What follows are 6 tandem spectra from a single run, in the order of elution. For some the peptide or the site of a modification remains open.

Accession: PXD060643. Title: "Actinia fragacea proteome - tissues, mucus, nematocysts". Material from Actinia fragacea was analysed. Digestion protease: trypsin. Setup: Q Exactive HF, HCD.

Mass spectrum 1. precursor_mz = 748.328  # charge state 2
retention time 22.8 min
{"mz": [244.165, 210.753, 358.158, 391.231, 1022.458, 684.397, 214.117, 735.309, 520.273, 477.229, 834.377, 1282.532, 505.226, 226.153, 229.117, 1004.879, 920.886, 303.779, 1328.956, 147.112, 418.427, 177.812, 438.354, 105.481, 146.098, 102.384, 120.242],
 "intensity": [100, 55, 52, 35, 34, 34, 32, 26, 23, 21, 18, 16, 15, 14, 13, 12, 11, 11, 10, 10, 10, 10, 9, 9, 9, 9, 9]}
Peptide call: VNMESTVEESNEK
How sure: strong
Other contenders: none found
Identified fragments: 358.16: internal-VEE; 1022.46: y9; 214.12: b2; 735.31: y6; 477.23: y4; 834.38: y7; 1282.53: y11; 147.11: y1

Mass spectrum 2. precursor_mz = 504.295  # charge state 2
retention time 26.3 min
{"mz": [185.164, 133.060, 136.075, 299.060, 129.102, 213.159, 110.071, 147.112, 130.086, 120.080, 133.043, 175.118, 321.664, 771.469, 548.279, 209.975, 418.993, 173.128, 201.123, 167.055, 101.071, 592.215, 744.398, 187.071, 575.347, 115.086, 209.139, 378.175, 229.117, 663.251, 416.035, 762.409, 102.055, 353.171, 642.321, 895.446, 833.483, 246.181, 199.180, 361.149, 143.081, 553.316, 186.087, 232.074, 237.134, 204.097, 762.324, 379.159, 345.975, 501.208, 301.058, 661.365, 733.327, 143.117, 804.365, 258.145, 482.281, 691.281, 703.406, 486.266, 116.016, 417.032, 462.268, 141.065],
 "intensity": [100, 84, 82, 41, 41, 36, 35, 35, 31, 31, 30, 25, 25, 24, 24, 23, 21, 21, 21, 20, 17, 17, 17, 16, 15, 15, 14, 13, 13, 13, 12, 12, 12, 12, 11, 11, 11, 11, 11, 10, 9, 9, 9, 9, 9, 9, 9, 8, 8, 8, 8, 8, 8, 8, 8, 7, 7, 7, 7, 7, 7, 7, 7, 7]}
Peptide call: RLYDLTVK
How sure: strong
Other contenders: none found
Identified fragments: 136.08: immonium Y; 129.10: y1-H2O; 147.11: y1; 130.09: y1-NH3; 548.28: b4; 744.40: b6-H2O; 575.35: y5; 762.41: b6; 833.48: y7-H2O; 246.18: y2; 661.37: b5

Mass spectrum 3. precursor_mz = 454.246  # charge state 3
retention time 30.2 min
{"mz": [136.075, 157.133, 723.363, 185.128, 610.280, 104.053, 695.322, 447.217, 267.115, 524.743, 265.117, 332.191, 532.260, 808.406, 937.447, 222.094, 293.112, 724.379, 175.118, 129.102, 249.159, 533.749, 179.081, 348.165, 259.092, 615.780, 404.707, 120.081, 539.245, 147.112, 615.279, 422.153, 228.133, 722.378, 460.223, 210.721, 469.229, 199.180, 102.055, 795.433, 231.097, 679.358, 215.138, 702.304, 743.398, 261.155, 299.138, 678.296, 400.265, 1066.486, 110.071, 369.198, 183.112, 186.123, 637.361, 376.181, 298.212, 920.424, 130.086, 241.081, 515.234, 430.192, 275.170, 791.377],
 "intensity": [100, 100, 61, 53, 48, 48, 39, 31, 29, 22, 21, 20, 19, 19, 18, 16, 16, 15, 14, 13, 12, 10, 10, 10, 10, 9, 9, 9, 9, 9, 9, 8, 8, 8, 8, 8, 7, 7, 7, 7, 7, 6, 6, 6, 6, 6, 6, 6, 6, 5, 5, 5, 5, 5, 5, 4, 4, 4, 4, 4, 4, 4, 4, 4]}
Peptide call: none found
Some peaks fit a peptide that may have been co-isolated: ALLYDGQK/2 at m/z 454.25, with 147.11: y1; 185.13: b2; 275.17: y2; 298.21: b3; 332.19: y3; 447.22: y4; 610.28: y5; 723.36: y6

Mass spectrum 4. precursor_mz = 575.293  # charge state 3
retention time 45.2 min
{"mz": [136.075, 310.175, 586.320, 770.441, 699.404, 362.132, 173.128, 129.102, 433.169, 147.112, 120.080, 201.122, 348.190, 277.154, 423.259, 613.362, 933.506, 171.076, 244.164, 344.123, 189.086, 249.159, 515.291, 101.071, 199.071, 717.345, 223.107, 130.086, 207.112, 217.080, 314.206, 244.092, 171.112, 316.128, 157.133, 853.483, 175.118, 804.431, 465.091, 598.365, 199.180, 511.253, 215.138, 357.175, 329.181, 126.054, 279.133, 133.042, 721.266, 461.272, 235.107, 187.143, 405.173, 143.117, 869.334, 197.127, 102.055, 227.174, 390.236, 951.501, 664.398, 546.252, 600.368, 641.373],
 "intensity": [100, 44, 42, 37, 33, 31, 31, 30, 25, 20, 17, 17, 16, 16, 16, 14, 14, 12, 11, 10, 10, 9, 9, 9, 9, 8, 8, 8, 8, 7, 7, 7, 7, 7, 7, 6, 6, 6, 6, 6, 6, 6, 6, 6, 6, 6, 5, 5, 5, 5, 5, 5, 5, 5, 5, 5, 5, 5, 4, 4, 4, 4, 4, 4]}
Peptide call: no confident match

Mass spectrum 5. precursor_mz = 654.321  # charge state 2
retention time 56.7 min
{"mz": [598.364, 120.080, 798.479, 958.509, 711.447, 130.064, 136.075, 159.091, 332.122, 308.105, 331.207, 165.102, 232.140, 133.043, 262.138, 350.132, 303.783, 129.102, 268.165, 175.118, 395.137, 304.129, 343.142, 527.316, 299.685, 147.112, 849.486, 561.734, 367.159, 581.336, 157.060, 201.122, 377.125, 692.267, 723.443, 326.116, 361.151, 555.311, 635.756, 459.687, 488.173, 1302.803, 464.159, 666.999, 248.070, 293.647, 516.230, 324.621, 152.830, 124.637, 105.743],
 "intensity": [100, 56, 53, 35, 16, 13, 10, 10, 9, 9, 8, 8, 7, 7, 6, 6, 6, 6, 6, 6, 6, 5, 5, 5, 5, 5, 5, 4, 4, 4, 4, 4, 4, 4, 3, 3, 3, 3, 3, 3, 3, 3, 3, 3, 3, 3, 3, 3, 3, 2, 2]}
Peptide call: not identified

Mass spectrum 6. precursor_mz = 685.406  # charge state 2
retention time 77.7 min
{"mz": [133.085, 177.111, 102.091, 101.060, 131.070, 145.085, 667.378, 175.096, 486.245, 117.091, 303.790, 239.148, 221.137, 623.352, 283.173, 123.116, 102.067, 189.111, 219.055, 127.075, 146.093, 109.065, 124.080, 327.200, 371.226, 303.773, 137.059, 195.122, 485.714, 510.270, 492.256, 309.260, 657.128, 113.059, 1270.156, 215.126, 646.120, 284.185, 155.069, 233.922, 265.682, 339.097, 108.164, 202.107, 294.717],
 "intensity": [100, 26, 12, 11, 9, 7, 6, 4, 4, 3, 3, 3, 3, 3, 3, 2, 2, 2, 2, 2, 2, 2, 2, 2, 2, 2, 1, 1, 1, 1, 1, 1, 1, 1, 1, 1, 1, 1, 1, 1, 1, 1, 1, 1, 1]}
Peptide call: no reliable match